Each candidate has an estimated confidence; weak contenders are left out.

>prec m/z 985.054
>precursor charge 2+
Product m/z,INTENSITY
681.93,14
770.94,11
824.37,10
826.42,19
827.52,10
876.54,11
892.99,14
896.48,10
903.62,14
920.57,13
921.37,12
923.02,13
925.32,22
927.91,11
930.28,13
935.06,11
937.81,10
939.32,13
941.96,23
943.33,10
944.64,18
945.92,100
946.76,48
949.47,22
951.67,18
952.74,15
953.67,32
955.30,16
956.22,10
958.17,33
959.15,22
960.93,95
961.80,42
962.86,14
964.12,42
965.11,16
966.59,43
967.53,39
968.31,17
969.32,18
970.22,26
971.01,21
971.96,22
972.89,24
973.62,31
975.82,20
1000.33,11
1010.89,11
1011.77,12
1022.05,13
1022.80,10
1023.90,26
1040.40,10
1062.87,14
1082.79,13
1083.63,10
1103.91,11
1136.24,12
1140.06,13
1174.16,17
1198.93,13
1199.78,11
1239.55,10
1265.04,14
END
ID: AGRPIPIPNSGLQITQLGH
Estimated confidence: uncertain
Identified fragments:
mz,ion
966.59,y9

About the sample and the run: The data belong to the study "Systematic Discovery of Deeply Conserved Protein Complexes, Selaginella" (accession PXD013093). The sample under study is from Selaginella moellendorffii. Experimental condition: run type: fraction series; material: green tissue; extract: native protein extract, size exclusion chromatography; fraction: SEC fraction 23. The protein sample was treated with trypsin for digestion. The measurements were made on Orbitrap Fusion Lumos. MS2 resolution: low (0.5 m/z tolerance).